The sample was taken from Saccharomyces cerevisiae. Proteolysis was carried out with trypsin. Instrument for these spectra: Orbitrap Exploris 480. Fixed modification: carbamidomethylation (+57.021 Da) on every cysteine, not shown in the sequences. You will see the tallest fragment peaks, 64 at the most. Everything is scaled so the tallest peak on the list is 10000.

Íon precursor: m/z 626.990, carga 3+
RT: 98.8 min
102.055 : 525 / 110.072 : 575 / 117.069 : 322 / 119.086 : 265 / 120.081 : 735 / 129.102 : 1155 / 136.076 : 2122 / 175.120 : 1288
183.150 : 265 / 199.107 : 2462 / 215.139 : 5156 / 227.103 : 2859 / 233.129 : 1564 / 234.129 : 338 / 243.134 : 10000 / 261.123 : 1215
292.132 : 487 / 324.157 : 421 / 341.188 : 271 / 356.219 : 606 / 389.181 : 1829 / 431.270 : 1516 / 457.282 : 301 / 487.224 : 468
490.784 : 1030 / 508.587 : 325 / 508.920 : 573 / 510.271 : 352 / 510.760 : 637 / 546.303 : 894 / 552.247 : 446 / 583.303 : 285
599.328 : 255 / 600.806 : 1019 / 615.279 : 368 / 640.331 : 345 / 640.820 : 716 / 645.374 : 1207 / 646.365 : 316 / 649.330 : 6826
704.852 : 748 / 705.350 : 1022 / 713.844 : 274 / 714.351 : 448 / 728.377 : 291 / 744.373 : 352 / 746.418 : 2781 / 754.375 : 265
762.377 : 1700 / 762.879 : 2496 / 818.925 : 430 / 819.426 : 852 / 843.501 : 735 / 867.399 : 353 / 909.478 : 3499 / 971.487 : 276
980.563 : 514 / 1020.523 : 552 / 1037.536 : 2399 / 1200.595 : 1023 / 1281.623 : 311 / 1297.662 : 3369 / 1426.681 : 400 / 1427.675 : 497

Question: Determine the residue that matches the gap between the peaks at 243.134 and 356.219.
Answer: The residue mass of leucine or isoleucine (L/I) is 113.084, which matches the gap of 113.085.

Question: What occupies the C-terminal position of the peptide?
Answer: R = arginine.

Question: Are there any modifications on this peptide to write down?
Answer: Nope.

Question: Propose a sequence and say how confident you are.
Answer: IEIPEPYQYTVDQKR
ID confidence: almost certain

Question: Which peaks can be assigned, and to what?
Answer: 243.134 -> b2 | 649.330 -> y10++ | 215.139 -> a2 | 909.478 -> y7 | 1297.662 -> y10 | 227.103 -> internal-PE | 746.418 -> y6 | 762.879 -> y12++ isotope | 199.107 -> internal-PE-CO | 1037.536 -> y8 | 136.076 -> imm Y | 389.181 -> internal-PYQ | 762.377 -> y12++ | 233.129 -> internal-PY-CO | 431.270 -> y3 | 175.120 -> y1 | 261.123 -> internal-PY | 645.374 -> y5 | 1200.595 -> y9 | 705.350 -> y11-NH3++ | 600.806 -> y9++ | 546.303 -> y4 | 704.852 -> y11-H2O++ | 640.820 -> y10-NH3++ | 510.760 -> y8-NH3++ | 356.219 -> b3 | 508.920 -> y12+++ isotope | 1020.523 -> y8-NH3 | 102.055 -> imm E | 1427.675 -> y11 isotope | 714.351 -> y11++ isotope | 552.247 -> internal-PYQY | 818.925 -> y13++ | 324.157 -> internal-PEP | 1426.681 -> y11 | 615.279 -> internal-PEPYQ | 510.271 -> y8-H2O++ | 640.331 -> y10-H2O++ | 508.587 -> y12+++ | 713.844 -> y11++